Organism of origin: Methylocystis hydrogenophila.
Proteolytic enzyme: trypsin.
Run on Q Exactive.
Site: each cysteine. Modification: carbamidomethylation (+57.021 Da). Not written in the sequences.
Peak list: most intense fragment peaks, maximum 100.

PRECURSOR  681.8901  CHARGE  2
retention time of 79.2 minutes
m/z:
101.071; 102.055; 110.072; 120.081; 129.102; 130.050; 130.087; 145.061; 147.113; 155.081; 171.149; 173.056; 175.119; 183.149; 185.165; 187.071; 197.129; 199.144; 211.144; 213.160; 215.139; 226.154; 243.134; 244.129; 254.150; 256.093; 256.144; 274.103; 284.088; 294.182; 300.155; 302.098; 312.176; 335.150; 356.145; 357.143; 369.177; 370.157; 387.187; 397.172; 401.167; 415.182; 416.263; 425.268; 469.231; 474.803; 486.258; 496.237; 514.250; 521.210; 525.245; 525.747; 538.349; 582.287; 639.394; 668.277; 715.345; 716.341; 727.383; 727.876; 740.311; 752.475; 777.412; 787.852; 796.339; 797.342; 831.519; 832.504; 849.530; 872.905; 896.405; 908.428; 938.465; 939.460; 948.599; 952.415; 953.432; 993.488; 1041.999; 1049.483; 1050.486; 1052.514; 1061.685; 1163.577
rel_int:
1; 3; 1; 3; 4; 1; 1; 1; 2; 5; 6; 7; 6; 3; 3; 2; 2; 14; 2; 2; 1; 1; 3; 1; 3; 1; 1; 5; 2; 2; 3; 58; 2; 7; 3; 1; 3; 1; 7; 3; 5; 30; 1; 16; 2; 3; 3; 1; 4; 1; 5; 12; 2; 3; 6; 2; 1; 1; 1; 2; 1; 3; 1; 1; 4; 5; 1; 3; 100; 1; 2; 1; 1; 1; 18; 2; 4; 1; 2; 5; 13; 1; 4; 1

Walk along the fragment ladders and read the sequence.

For the precursor at m/z 681.8901 in charge state 2+, the neutral mass is 1361.766 Da.

We read the y series from the C-terminus, starting from water plus a proton (19.018):
y1 175.119: +156.101 = R
y2 312.176: +137.057 = H
y4 538.349: +226.173 = tentatively L/I + L/I
y5 639.394: +101.045 = T
y6 752.475: +113.081 = L/I
y7 849.530: +97.055 = P
y8 948.599: +99.069 = V
y9 1061.685: +113.086 = L/I
Spacing between the final y ion and MH+: 301.09 = a mass that would fit D + W

From a start of one proton (1.007), the b ions read from the N-terminal end:
b2 173.056: +172.049 = a mass that would fit D + G
b3 302.098: +129.042 = E
b4 415.182: +113.084 = L/I
b5 514.250: +99.068 = V

So far the sequence reads [172.049 Da]ELVPLT[226.173 Da]HR, with masses in place of the unread parts. Read L as L or I.

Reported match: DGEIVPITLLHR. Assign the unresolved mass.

DG weighs 172.048, for the gap of 172.049.
LL weighs 226.168, for the gap of 226.173.
Peptide mass: 1361.767 Da (calculated).

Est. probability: 99%
Fragment assignments: 102.055 [immonium E] | 110.072 [immonium H] | 145.061 [a2] | 173.056 [b2] | 175.119 [y1] | 183.149 [internal PI-CO] | 185.165 [internal IV-CO] | 187.071 [internal GE] | 197.129 [internal VP] | 211.144 [internal PI] | 213.160 [internal IV] | 215.139 [internal IT] | 243.134 [internal EI] | 274.103 [a3] | 284.088 [b3-H2O] | 300.155 [internal GEI] | 302.098 [b3] | 312.176 [y2] | 387.187 [a4] | 397.172 [b4-H2O] | 415.182 [b4] | 416.263 [y7-H2O²⁺] | 474.803 [y8²⁺] | 486.258 [a5] | 496.237 [b5-H2O] | 514.250 [b5] | 538.349 [y4] | 639.394 [y5] | 752.475 [y6] | 831.519 [y7-H2O] | 832.504 [y7-NH3] | 849.530 [y7] | 948.599 [y8] | 1061.685 [y9]